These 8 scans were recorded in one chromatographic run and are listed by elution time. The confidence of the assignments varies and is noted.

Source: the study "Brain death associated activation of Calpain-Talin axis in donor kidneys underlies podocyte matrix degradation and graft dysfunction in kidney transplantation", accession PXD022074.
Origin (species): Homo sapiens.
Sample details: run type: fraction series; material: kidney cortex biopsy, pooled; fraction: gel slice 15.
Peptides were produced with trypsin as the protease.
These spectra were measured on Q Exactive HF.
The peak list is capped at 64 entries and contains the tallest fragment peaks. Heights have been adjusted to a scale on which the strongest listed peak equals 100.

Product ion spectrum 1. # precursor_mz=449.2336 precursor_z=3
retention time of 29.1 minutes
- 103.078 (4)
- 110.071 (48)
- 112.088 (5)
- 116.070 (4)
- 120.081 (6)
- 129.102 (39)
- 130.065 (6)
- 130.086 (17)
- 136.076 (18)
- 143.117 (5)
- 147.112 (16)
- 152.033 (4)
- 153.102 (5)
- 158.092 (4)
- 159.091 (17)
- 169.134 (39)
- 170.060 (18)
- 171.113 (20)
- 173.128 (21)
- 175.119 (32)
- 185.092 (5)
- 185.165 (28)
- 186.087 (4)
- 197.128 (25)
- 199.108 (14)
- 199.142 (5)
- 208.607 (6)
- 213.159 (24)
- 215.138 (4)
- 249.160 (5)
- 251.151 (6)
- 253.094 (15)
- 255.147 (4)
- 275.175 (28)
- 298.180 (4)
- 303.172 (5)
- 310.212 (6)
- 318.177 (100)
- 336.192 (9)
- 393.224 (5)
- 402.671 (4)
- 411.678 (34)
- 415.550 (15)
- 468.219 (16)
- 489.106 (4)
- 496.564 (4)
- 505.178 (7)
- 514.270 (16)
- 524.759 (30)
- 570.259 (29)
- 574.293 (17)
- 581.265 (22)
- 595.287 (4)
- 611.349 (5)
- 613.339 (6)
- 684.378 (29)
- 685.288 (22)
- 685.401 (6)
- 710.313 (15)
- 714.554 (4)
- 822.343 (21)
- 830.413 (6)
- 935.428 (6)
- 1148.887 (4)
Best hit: TPVLLHDHDE(me)R - fairly high, 90%
Chemical formula: C58H92N18O19
Cleavages seen: 9 of 10
Assigned peaks: 110.071: imm(H); 112.088: imm(R-NH3); 158.092: y1-NH3; 169.134: internal-PV-CO; 171.113: a2; 175.119: y1; 185.165: internal-VL-CO; 197.128: internal-PV; 199.108: b2; 213.159: internal-VL; 251.151: internal-LH; 253.094: internal-HD; 298.180: b3; 310.212: internal-PVL; 318.177: y2; 402.671: y6-H2O++; 411.678: y6++; 415.550: y10+++; 468.219: y7++; 505.178: internal-HDHD; 524.759: y8++; 570.259: y4; 574.293: y9++; 685.288: y5; 822.343: y6; 935.428: y7

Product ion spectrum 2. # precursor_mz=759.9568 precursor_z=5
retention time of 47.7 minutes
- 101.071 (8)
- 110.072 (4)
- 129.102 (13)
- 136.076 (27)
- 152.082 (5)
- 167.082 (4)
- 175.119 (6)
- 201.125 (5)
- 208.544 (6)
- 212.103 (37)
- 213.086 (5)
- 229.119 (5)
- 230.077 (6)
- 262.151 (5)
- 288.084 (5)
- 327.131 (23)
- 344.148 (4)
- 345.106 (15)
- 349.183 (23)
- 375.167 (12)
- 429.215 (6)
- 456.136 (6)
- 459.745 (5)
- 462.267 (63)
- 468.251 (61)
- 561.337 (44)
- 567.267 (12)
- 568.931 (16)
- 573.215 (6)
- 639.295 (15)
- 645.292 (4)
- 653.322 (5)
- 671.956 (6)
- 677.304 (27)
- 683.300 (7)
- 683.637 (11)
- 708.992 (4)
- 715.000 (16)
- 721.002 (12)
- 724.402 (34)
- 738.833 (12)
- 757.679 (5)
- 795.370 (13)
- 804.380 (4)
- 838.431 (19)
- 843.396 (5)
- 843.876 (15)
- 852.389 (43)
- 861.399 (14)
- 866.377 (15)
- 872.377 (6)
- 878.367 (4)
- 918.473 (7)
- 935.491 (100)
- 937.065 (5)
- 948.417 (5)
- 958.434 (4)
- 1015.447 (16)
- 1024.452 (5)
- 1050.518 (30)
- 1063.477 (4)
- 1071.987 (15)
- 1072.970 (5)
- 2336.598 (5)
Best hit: (ac)-HGGYKPSDEHKTDLNPDNLQGGDDLDPNYVLSSR - very low, 35%
Assigned peaks: 101.071: imm(Q); 110.072: imm(H); 136.076: imm(Y); 152.082: a1; 175.119: y1; 201.125: internal-LS; 212.103: internal-NP; 213.086: internal-PD; 229.119: internal-DL; 230.077: internal-DN; 262.151: y2; 288.084: internal-GDD; 327.131: internal-NPD; 344.148: internal-DDL; 345.106: internal-GGDD; 349.183: y3; 375.167: internal-PNY; 459.745: y8-NH3++; 462.267: y4; 468.251: y8++; 561.337: y5; 567.267: b5-H2O; 645.292: b17+++; 683.300: b18+++; 683.637: b18+++ isotope; 721.002: b19+++; 724.402: y6; 738.833: b13-H2O++; 795.370: b14-H2O++; 804.380: b14++; 838.431: y7; 852.389: b15-H2O++; 861.399: b15++; 866.377: b8-H2O; 918.473: y8-NH3; 935.491: y8; 958.434: b17-H2O++; 1015.447: b18-H2O++; 1024.452: b18++; 1050.518: y9; 1071.987: b19-H2O++

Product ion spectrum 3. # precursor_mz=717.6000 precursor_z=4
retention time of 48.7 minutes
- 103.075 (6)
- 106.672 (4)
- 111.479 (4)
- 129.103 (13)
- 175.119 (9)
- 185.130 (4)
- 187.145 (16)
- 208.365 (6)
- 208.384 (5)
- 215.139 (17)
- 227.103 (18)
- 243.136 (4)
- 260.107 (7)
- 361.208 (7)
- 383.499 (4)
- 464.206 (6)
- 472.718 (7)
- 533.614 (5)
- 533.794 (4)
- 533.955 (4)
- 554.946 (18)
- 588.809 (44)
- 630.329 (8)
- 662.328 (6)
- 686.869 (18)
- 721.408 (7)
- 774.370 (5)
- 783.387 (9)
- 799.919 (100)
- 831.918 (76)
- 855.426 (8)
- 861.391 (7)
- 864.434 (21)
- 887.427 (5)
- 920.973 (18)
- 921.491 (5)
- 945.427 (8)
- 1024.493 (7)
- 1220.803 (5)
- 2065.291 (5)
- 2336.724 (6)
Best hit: VC(cam)KDMNLTLEPEIM(ox)PAATDNRYIR with an M+1 precursor - medium, 75%; VC(cam)KDMN(deam)LTLEPEIM(ox)PAATDNRYIR - very low, 15%
Assigned peaks, assuming the first: 175.119: y1; 260.107: b2; 361.208: y5++; 472.718: b8-H2O++; 554.946: y14+++; 588.809: y10++; 630.329: y11-CH4SO++; 662.328: y11++; 721.408: y5; 783.387: y13++; 799.919: y14-CH4SO++; 831.918: y14++; 861.391: b7; 887.427: y15-H2O++; 945.427: b8-NH3

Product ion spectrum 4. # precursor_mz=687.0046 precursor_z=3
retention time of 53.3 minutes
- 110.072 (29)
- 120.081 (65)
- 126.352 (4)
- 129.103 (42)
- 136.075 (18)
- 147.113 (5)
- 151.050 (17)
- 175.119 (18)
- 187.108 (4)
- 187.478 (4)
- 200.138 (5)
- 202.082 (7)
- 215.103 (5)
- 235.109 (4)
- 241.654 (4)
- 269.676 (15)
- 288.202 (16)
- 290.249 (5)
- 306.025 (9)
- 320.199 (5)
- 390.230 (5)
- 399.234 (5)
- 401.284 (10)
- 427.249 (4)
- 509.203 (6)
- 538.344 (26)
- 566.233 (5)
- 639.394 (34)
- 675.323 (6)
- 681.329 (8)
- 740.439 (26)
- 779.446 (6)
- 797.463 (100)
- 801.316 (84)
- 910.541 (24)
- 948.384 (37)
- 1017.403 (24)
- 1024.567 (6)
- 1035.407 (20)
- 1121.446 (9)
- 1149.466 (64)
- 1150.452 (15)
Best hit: AGSRYEDFSNLGTTHLLR and a sodium ion in place of a proton (+21.982 Da), position not fixed by the fragments - fairly high, 90%
Assigned peaks: 110.072: imm(H); 120.081: imm(F); 136.075: imm(Y); 175.119: y1; 202.082: internal-SN; 235.109: internal-FS; 269.676: y4++; 288.202: y2; 320.199: y5++; 390.230: y7-H2O++; 399.234: y7++; 401.284: y3; 509.203: b9-H2O++; 538.344: y4; 566.233: b10-H2O++; 639.394: y5; 681.329: prec-NH3+++; 740.439: y6; 779.446: y7-H2O; 797.463: y7; 801.316: b7; 910.541: y8; 948.384: b8; 1017.403: b9-H2O; 1035.407: b9; 1149.466: b10

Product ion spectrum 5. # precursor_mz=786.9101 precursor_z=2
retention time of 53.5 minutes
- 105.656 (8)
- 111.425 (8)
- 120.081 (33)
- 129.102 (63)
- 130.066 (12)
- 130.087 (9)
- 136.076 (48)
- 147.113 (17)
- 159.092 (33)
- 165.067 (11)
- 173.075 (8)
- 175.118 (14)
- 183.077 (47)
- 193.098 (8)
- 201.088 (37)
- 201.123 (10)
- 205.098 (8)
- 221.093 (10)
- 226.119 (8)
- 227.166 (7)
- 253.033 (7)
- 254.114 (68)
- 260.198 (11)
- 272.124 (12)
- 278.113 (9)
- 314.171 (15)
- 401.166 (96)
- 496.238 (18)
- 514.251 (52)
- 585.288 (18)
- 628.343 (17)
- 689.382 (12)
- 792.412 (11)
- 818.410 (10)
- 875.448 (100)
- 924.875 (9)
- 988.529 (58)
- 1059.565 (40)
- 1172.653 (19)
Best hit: (ac)-ASAELALGENSEVLK - fairly high, 85%
Chemical formula: C67H113N17O26
Cleavages seen: 9 of 14
Assigned peaks: 129.102: y1-H2O; 130.087: y1-NH3; 147.113: y1; 183.077: b2-H2O; 201.088: b2; 254.114: b3-H2O; 260.198: y2; 272.124: b3; 314.171: internal-AEL; 401.166: b4; 496.238: b5-H2O; 514.251: b5; 585.288: b6; 689.382: y6; 875.448: y8; 988.529: y9; 1059.565: y10; 1172.653: y11

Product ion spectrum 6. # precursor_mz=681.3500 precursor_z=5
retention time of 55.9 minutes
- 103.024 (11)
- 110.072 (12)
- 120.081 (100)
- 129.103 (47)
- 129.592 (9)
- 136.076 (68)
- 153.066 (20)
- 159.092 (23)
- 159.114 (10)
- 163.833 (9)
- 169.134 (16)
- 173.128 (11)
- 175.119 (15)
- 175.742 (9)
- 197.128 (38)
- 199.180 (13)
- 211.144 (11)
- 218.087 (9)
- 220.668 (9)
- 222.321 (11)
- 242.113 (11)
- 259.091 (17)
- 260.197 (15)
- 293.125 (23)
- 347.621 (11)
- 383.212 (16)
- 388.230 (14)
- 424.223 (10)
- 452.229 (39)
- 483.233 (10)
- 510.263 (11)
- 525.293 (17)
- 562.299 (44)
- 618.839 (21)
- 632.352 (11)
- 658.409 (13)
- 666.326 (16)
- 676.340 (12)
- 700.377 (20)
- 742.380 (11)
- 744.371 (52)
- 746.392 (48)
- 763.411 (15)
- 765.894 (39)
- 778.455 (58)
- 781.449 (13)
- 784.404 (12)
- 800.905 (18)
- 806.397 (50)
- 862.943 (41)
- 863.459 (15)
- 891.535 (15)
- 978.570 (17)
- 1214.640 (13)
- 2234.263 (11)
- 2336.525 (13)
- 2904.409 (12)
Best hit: VTNVKDGTTHQTSLELFMYLNEVAGKHGVGR with an M+1 precursor - fairly high, 90%
Chemical formula: C148H237N43O47S
Cleavages seen: 10 of 30
Assigned peaks: 110.072: imm(H); 120.081: imm(F); 136.076: imm(Y); 173.128: a2; 175.119: y1; 388.230: y4; 525.293: y5; 562.299: y11++; 618.839: y12++; 676.340: b13-H2O++; 700.377: y13++; 765.894: y14++; 781.449: y8; 806.397: b15++; 862.943: b16++

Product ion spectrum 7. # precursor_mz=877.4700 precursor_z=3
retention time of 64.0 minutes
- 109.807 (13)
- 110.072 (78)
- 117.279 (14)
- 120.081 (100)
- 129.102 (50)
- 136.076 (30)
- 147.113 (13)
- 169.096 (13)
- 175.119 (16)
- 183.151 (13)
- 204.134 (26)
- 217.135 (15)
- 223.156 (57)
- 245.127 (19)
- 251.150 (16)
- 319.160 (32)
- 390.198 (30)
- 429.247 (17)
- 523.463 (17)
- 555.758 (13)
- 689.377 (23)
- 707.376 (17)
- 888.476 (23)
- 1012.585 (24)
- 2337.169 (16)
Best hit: FPALTQEQKKELSEIAQSIVAN(deam)GK - fairly high, 90%
Chemical formula: C116H192N30O39
Cleavages seen: 8 of 23
Assigned peaks: 120.081: imm(F); 129.102: y1-H2O; 147.113: y1; 169.096: internal-PA; 204.134: y2; 217.135: a2; 245.127: b2; 319.160: y3; 390.198: y4; 429.247: b4; 689.377: y7; 888.476: y9

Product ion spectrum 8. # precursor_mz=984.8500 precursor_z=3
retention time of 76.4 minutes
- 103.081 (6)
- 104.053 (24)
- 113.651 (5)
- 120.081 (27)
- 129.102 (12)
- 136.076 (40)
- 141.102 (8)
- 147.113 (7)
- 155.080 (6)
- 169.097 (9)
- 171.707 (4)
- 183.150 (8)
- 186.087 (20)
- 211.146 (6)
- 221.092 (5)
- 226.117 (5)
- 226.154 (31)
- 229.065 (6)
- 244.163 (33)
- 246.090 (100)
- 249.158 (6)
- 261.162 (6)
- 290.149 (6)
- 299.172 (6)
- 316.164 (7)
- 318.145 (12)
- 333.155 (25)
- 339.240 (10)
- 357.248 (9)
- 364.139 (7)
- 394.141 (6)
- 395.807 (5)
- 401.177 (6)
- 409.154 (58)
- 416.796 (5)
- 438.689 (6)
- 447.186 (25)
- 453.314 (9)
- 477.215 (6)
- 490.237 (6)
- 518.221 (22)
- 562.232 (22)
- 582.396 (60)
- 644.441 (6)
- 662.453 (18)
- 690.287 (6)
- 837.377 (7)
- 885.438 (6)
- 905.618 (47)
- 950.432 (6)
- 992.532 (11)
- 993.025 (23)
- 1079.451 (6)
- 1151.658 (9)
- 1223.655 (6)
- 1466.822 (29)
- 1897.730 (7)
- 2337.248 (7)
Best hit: MNYIGQFLPGYEAPAFMDPLLPKLPK with an M+2 precursor - fairly high, 85%
Chemical formula: C141H212N30O35S2
Cleavages seen: 9 of 25
Assigned peaks: 104.053: imm(M); 120.081: imm(F); 129.102: y1-H2O; 136.076: imm(Y); 141.102: internal-AP-CO; 147.113: y1; 155.080: internal-PG; 169.097: internal-AP; 183.150: internal-LP-CO; 186.087: internal-GQ; 211.146: internal-LP; 221.092: internal-GY; 226.154: y2-H2O; 229.065: b2-NH3; 244.163: y2; 246.090: b2; 261.162: internal-FL; 299.172: internal-IGQ; 316.164: internal-PAF; 318.145: internal-PGY; 333.155: internal-GQF; 339.240: y3-H2O; 357.248: y3; 394.141: internal-FMD; 409.154: b3; 447.186: internal-PGYE; 453.314: y8++; 518.221: internal-PGYEA; 562.232: b5-NH3; 582.396: y5; 690.287: b6-NH3; 905.618: y8; 950.432: b8-NH3; 992.532: y18++; 993.025: y18++ isotope; 1466.822: y13